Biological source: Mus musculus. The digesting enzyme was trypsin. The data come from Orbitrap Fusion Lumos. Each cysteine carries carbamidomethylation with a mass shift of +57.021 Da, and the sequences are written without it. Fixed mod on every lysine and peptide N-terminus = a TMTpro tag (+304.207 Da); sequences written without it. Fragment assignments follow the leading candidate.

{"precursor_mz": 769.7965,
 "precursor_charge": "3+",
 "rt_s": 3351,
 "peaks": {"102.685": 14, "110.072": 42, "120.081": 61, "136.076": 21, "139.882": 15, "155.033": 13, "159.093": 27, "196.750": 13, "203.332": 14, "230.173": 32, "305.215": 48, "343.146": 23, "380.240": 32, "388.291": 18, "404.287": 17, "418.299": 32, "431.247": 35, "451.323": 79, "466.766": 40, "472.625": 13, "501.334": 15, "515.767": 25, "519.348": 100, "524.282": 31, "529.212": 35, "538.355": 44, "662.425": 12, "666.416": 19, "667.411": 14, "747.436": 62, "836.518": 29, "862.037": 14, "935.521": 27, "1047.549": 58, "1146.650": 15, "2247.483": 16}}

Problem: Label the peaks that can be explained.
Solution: [(451.323, "y(1) +K"), (538.355, "y(2) +S"), (666.416, "y(3) +Q"), (836.518, "y(5) +GL"), (418.299, "b(1) +I"), (519.348, "b(2) +T"), (747.436, "b(4) +PM"), (1047.549, "b(7) +NAD"), (501.334, "b(2)-18"), (343.146, "internal-PMN"), (529.212, "internal-PMNAD"), (305.215, "cleaved tag")]

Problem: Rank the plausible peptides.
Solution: ITPMNADVIVLGLQSK [0.99]